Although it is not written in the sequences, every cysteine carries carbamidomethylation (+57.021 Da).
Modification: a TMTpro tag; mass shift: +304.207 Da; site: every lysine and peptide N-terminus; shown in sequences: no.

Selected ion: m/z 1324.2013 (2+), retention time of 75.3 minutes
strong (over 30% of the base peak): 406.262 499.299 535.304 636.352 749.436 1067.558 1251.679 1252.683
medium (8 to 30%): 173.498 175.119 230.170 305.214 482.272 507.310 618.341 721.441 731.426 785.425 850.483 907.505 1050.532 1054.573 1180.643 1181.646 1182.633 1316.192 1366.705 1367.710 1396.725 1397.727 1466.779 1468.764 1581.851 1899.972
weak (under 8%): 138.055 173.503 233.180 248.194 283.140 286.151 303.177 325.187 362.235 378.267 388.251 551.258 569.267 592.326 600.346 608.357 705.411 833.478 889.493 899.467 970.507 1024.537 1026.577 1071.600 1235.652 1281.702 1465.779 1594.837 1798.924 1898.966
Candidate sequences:
  TETITGFQVDAIPANGQTPVQR - confident
Modified residues: only the fixed ones; Molecular formula: C109[13C]7H188N30[15N]2O38; Error: -2.2 ppm; Explained intensity: 80%; Source protein: Fibronectin (Fn1, P04937); Order not shown by the fragments: G16-Q17, P19-V20
Ions assigned: y1 175.119; int. PAN 283.140; y2-NH3 286.151; y2 303.177; intact tag 305.214; int. PVQ 325.187; a1 378.267; b1 406.262; y4-NH3 482.272; y4 499.299; a2 507.310; b2 535.304; int. PANGQT 569.267; y5 600.346; a3 608.357; b3-H2O 618.341; b3 636.352; a4 721.441; b4-H2O 731.426; b4 749.436; y7 785.425; b5 850.483; b6-H2O 889.493; y8 899.467; b6 907.505; y9 970.507; a7 1026.577; y10-NH3 1050.532; b7 1054.573; y10 1067.558; y11 1180.643; y11 isotope 1181.646; b8 1182.633; y12 1251.679; y12 isotope 1252.683; b9 1281.702; y13 1366.705; y13 isotope 1367.710; b10 1396.725; b10 isotope 1397.727; y14 1465.779; y14 isotope 1466.779; y18 1898.966

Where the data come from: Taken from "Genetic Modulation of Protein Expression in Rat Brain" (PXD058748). Source organism: Rattus norvegicus. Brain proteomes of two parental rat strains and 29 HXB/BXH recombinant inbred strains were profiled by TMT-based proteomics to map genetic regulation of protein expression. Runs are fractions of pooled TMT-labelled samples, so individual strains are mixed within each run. Sample conditions: material: whole brain. Protein cleavage by trypsin. Mass spectrometer: Orbitrap Fusion. Fragmentation method: HCD.